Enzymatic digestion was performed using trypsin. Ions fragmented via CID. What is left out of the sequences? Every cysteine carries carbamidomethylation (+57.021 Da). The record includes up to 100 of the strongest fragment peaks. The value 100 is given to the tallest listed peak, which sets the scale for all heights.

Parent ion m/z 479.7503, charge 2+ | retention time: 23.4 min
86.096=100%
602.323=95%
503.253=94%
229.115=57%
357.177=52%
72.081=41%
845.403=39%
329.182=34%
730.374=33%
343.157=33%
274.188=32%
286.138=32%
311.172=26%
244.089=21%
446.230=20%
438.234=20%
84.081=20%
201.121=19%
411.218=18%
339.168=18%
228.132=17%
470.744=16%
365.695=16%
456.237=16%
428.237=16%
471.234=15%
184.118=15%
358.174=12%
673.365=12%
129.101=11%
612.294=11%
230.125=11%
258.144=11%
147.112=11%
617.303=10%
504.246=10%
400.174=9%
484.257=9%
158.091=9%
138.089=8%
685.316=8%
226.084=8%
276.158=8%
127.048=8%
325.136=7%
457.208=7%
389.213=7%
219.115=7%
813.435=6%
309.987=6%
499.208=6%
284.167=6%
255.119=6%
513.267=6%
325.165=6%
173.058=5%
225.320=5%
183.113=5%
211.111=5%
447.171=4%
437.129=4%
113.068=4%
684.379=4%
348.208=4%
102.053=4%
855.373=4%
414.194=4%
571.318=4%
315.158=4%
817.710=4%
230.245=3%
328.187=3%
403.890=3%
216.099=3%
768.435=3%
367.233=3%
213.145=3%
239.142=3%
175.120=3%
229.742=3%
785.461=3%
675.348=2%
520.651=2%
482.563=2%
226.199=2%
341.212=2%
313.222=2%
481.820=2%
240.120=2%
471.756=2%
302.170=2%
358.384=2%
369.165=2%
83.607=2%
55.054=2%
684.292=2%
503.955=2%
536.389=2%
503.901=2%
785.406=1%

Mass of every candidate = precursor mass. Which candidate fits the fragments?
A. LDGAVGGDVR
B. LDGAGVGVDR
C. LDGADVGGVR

Answer: A

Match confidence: very strong, 99%
Peak identities:
mz,ion
175.120,y1
274.188,y2
389.213,y3
446.230,y4
503.253,y5
602.323,y6
673.365,y7
730.374,y8
365.695,y8 2+
845.403,y9
229.115,b2
286.138,b3
357.177,b4
456.237,b5
513.267,b6
685.316,b8
158.091,y1-NH3
211.111,b2-H2O
339.168,b4-H2O
438.234,b5-H2O
201.121,a2
258.144,a3
329.182,a4
470.744,prec-H2O 2+
471.234,prec-NH3 2+
228.132,int GAV
72.081,Imm-V
86.096,Imm-L/I